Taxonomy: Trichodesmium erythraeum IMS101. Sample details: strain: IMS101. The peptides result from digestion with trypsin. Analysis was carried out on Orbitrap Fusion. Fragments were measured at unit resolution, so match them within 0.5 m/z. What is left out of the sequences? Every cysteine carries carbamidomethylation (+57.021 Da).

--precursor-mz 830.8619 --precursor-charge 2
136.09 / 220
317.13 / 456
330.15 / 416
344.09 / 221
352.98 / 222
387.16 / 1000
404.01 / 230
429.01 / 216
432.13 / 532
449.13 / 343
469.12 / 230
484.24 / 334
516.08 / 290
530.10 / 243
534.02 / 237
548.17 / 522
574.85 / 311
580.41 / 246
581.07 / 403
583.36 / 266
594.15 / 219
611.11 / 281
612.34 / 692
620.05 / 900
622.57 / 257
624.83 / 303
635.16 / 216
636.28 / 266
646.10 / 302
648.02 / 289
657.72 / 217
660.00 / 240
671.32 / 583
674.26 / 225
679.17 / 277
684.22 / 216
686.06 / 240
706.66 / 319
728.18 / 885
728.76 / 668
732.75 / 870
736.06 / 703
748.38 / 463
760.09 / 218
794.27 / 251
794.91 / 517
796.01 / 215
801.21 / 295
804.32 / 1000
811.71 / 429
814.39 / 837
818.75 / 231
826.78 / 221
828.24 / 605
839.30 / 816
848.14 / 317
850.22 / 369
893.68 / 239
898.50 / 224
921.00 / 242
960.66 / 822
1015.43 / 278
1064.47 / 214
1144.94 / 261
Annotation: 317.13 y3; 432.13 y4; 646.10 y6; 850.22 y8; 636.28 y11^2+; 1015.43 b9; 794.27 b7-NH3; 136.09 immonium Y
Shortlist:
#1 MSNGEYEGFDVDLGK [90%]
Formula: C71H105N17O27S
Calculated monoisotopic mass: 1659.7087 Da
Precursor error: +0.4 ppm
Intensity explained: 11%
Bonds covered: 5 of 14
Protein: Na-Ca exchanger/integrin-beta4 (Tery_4754, Q10VL5)
Position in protein: 2893-2907
Measured neutral mass: 1659.709 Da